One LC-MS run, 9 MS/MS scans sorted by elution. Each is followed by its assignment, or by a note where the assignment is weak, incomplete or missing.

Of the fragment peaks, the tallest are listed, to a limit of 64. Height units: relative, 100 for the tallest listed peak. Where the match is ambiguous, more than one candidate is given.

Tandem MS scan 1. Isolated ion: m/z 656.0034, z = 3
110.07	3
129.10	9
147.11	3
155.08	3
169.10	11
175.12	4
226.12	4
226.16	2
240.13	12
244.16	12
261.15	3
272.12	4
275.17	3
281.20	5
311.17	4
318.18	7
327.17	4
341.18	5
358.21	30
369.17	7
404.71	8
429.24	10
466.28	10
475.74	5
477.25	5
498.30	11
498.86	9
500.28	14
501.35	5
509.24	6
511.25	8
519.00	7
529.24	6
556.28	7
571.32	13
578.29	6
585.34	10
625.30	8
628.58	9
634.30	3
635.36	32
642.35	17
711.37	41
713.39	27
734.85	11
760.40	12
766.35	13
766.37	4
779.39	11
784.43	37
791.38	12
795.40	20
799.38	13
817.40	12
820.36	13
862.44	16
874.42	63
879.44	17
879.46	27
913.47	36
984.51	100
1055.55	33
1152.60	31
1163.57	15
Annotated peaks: no assignments
Candidates: unknown

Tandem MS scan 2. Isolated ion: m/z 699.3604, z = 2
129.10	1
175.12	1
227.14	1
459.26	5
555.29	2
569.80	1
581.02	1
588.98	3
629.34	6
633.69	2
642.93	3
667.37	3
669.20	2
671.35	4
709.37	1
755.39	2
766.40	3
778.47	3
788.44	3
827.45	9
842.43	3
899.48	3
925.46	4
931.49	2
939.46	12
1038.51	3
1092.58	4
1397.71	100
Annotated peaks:
175.12: y_1
459.26: y_4
671.35: y_6
827.45: y_7
939.46: b_8
1038.51: b_9
925.46: y_8-NH3
709.37: b_6-H2O
1397.71: p
Candidates:
#1 (fo)-QVTVDRPDVQGR: 0.35

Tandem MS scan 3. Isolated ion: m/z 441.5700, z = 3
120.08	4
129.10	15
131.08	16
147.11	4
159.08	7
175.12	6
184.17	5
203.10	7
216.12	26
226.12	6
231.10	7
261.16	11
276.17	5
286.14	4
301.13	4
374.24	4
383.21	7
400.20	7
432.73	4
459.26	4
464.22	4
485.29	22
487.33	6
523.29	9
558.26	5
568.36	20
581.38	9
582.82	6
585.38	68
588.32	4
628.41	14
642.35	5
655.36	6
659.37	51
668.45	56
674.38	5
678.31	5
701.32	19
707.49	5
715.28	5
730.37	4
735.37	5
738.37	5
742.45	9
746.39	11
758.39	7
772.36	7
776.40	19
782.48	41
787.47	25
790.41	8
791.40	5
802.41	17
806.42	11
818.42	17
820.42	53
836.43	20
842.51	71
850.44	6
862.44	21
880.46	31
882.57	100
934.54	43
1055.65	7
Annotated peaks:
147.11: y_1
261.16: y_2
131.08: y_2++
374.24: y_3
487.33: y_4
659.37: y_6
787.47: y_7
934.54: y_8
582.82: y_10++
159.08: b_2
129.10: y_1-H2O
642.35: y_6-NH3
459.26: y_8-NH3++
523.29: y_9-H2O++
120.08: imm. F
Candidates:
#1 SATEFKGDLLNK: 0.99
Molecular formula: C58H95N15O20; Bond coverage: 8 of 11; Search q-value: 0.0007; Species: Chlamydomonas reinhardtii

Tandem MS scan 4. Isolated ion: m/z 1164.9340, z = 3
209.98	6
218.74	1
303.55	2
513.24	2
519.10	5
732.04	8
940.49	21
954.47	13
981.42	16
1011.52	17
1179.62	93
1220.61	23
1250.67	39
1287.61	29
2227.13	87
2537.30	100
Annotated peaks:
940.49: y_8
1011.52: y_9
1179.62: y_11
1250.67: y_12
2227.13: y_23
1220.61: y_26++
2537.30: y_27
Candidates:
#1 LQAGQLSQQPAAAPITGAQGGSHAAPAAPAVQNQQR isolated at M+2: 0.45

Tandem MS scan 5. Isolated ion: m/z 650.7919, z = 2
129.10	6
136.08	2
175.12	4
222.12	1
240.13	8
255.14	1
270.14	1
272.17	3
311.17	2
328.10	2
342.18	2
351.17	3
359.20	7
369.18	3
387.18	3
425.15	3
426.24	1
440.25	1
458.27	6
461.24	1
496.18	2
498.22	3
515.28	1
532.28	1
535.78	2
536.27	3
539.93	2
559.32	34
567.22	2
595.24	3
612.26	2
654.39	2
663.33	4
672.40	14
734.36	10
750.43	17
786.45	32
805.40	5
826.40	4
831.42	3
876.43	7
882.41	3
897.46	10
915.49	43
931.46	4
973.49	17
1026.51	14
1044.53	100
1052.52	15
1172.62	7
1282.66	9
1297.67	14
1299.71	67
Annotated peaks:
175.12: y_1
461.24: y_4
532.28: y_5
663.33: y_6
734.36: y_7
805.40: y_8
876.43: y_9
973.49: y_10
535.78: y_11++
328.10: b_3
425.15: b_4
496.18: b_5
567.22: b_6
1052.52: y_11-H2O
Candidates:
#1 C(pyrocam)SPPAAAMATANR: 0.40

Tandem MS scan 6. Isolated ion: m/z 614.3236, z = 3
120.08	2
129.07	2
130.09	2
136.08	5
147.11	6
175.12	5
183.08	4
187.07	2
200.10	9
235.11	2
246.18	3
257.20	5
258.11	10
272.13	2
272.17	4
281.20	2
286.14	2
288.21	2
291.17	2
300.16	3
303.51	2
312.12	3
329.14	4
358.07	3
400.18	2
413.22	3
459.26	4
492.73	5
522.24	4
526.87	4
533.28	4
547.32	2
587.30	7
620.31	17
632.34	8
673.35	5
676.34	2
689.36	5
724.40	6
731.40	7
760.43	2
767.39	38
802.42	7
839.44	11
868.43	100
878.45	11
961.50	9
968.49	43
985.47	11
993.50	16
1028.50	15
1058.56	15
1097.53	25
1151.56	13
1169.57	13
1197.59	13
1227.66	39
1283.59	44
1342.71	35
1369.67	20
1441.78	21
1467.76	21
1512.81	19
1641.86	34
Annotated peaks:
147.11: y_1
246.18: y_2
1342.71: y_12
1441.78: y_13
1512.81: y_14
1641.86: y_15
200.10: b_2
329.14: b_3
400.18: b_4
620.31: b_12++
130.09: y_1-NH3
183.08: b_2-NH3
312.12: b_3-NH3
300.16: internal EAV
120.08: imm. F
Candidates:
#1 AQEAVVN(-nh3)GRPFSENLVK: 0.25
#2 AQEAVVNGRPFSEN(-nh3)LVK: 0.10
Positional isomers that this scan does not fully resolve.

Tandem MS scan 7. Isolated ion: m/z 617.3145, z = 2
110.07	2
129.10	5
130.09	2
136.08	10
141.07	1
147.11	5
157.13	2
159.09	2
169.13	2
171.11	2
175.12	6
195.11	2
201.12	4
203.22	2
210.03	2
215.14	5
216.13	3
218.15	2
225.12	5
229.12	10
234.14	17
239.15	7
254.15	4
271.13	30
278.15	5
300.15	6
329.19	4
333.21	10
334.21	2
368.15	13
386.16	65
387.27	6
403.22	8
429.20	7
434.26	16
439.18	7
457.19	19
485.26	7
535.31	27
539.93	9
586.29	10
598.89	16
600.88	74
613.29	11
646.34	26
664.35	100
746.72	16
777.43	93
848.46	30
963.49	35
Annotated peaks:
147.11: y_1
234.14: y_2
333.21: y_3
434.26: y_4
535.31: y_5
664.35: y_6
777.43: y_7
848.46: y_8
963.49: y_9
271.13: b_2
386.16: b_3
457.19: b_4
129.10: y_1-H2O
130.09: y_1-NH3
216.13: y_2-H2O
646.34: y_6-H2O
368.15: b_3-H2O
439.18: b_4-H2O
429.20: a_4
201.12: internal TV
229.12: internal LD
Candidates:
#1 (fo)-ELDALETTVSK: 0.85
Molecular formula: C52H88N12O22; Bond coverage: 9 of 10; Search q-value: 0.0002; Species: Chlamydomonas reinhardtii

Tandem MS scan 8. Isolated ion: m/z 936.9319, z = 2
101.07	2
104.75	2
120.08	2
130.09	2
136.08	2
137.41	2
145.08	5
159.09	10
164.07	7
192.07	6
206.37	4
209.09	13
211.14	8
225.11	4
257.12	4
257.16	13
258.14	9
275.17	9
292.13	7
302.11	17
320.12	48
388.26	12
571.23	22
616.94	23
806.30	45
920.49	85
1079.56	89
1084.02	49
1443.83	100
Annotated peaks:
275.17: y_2
388.26: y_3
920.49: y_7
192.07: b_1
320.12: b_2
806.30: b_6
130.09: y_1-NH3
257.16: y_2-H2O
258.14: y_2-NH3
302.11: b_2-H2O
164.07: a_1
292.13: a_2
257.12: internal QQ
101.07: imm. Q
120.08: imm. F
136.08: imm. Y
159.09: imm. W
Candidates:
#1 (fo)-YQWDQGFFQQEIQK: 0.40

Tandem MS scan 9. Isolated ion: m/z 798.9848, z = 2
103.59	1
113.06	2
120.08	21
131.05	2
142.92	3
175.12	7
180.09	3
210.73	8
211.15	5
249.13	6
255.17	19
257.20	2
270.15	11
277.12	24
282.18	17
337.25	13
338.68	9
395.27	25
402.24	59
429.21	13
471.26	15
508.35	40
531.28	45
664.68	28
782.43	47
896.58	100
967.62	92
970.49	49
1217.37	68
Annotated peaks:
896.58: y_8
967.62: y_9
255.17: b_2
402.24: b_3
531.28: b_4
277.12: internal FE
282.18: internal APL
395.27: internal PLAL
508.35: internal PLALL
120.08: imm. F
Candidates:
#1 (fo)-ILFEVAPLALLIEK: 0.40

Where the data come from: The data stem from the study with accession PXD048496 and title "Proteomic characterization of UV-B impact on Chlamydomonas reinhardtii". Organism(s): Chlamydomonas reinhardtii. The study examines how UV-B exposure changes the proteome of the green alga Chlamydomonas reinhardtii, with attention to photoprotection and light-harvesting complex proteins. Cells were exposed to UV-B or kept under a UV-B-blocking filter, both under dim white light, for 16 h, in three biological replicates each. Conditions of this sample: material: cells, membrane-enriched pellet; treatment: UV-B; time: 16 h; medium: High Salt Medium. Digestion was done with trypsin. Instrument used: Q Exactive HF.